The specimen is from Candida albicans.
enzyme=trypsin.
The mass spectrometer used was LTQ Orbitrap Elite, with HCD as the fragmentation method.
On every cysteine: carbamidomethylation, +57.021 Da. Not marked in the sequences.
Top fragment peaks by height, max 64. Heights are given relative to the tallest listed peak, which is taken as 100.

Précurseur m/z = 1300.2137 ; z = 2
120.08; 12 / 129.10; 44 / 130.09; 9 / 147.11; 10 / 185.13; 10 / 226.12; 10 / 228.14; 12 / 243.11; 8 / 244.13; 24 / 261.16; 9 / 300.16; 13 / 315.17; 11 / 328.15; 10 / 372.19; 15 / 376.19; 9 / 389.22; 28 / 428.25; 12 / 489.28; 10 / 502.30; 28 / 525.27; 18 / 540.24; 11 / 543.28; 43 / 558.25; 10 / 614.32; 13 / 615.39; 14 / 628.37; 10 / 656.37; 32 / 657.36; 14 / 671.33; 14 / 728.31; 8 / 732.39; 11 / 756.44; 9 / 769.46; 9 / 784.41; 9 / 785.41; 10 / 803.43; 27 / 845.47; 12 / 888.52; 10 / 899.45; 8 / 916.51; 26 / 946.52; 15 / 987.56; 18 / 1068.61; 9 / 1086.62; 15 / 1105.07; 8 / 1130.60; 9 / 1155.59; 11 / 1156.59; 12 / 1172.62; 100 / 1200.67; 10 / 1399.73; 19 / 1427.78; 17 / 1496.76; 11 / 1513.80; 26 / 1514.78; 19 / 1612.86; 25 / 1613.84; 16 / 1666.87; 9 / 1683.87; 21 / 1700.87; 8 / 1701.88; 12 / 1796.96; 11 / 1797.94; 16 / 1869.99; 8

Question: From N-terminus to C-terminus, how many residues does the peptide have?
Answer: 24 residues in total.

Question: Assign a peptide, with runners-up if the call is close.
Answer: ALDKDIFLAVNGGIPETTELLNQK (98%)

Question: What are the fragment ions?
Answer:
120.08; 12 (immonium F) / 129.10; 44 (y1-H2O) / 130.09; 9 (y1-NH3) / 147.11; 10 (y1) / 185.13; 10 (b2) / 226.12; 10 (?) / 228.14; 12 (internal LN) / 243.11; 8 (internal NQ) / 244.13; 24 (internal DK) / 261.16; 9 (internal IF) / 300.16; 13 (b3) / 315.17; 11 (?) / 328.15; 10 (internal PET) / 372.19; 15 (y3-NH3) / 376.19; 9 (internal DIF) / 389.22; 28 (y3) / 428.25; 12 (b4) / 489.28; 10 (internal DIFL) / 502.30; 28 (y4) / 525.27; 18 (b5-H2O) / 540.24; 11 (?) / 543.28; 43 (b5) / 558.25; 10 (?) / 614.32; 13 (?) / 615.39; 14 (y5) / 628.37; 10 (a6) / 656.37; 32 (b6) / 657.36; 14 (?) / 671.33; 14 (?) / 728.31; 8 (?) / 732.39; 11 (?) / 756.44; 9 (?) / 769.46; 9 (?) / 784.41; 9 (?) / 785.41; 10 (b7-H2O) / 803.43; 27 (b7) / 845.47; 12 (y7) / 888.52; 10 (a8) / 899.45; 8 (?) / 916.51; 26 (b8) / 946.52; 15 (y8) / 987.56; 18 (b9) / 1068.61; 9 (b10-H2O) / 1086.62; 15 (b10) / 1105.07; 8 (?) / 1130.60; 9 (?) / 1155.59; 11 (y10-NH3) / 1156.59; 12 (y10-NH3 13C) / 1172.62; 100 (y10) / 1200.67; 10 (b11) / 1399.73; 19 (y13) / 1427.78; 17 (b14) / 1496.76; 11 (y14-NH3) / 1513.80; 26 (y14) / 1514.78; 19 (?) / 1612.86; 25 (y15) / 1613.84; 16 (?) / 1666.87; 9 (y16-NH3) / 1683.87; 21 (y16) / 1700.87; 8 (?) / 1701.88; 12 (?) / 1796.96; 11 (y17) / 1797.94; 16 (?) / 1869.99; 8 (?)